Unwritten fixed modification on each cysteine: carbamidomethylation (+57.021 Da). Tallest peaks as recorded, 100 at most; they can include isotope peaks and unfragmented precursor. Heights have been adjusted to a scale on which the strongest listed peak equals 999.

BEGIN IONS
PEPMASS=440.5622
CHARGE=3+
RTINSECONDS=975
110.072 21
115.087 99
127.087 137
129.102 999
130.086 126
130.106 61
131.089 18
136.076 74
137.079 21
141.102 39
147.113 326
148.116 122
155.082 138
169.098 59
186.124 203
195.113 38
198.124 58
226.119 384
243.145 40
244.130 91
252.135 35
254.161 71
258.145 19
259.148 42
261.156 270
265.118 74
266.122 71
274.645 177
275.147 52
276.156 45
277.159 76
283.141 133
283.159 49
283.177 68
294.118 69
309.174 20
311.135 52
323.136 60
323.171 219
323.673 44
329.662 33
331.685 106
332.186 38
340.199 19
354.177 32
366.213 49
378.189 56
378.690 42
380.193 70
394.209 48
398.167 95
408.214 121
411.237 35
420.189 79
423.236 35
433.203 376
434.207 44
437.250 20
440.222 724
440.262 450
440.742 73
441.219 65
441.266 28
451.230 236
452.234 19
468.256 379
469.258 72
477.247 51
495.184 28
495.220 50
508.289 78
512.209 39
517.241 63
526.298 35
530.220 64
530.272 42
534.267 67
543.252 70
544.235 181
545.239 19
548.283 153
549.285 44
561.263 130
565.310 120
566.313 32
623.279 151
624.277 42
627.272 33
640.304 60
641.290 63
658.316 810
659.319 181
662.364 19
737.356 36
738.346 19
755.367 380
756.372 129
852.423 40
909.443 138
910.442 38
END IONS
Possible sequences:
#1 GKPQGPPPQGDNK, firm, 99%
PTMs: none | Molecular formula: C56H90N18O19 | Calculated monoisotopic mass: 1318.6630 Da | Error: +1.4 ppm | From protein: Basic salivary proline-rich protein 2 (PRB2, P02812) | Neutral mass: 1318.665 Da
Annotation: internal GP-CO 127.087; y1-H2O 129.102; y1-NH3 130.086; y1-H2O 13C 130.106; y1-NH3 13C 131.089; y1 147.113; internal GP 155.082; b2-NH3 169.098; b2 186.124; internal PP 195.113; b5-NH3^2 226.119; y2-H2O 243.145; y2-NH3 244.130; internal GPP 252.135; y2 261.156; b6-NH3^2 274.645; b6-NH3^2 13C 275.147; internal PQG 283.141; b6^2 283.159; b3 283.177; b7-NH3^2 323.171; b7-NH3^2 13C 323.673; y6^2 329.662; b7^2 331.685; b7^2 13C 332.186; y7^2 378.189; y7^2 13C 378.690; internal PQGP 380.193; b4-NH3 394.209; internal PQGD 398.167; b4 411.237; y4 433.203; y4 13C 434.207; a5 440.262; a5 13C 441.266; b5-NH3 451.230; b5-NH3 13C 452.234; b5 468.256; b5 13C 469.258; internal PQGPP 477.247; internal PPQGD 495.220; internal PQGDN 512.209; y5-H2O 543.252; y5-NH3 544.235; y5-NH3 13C 545.239; b6-NH3 548.283; b6-NH3 13C 549.285; y5 561.263; b6 565.310; b6 13C 566.313; y6-H2O 640.304; y6-NH3 641.290; y6 658.316; y6 13C 659.319; b7 662.364; y7-H2O 737.356; y7-NH3 738.346; y7 755.367; y7 13C 756.372; y8 852.423; y9 909.443; y9 13C 910.442

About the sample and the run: The sample analysed here came from Homo sapiens. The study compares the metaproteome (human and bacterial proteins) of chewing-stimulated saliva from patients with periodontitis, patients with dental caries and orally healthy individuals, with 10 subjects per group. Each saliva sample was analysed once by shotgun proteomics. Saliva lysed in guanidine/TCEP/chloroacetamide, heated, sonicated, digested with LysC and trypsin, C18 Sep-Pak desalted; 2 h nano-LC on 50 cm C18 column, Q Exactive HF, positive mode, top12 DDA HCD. The sample: material: stimulated saliva; extract: LysC and trypsin digest; method: nano-LC C18 reversed phase, Q Exactive HF, top12 DDA HCD. Note that fragmentation was by HCD.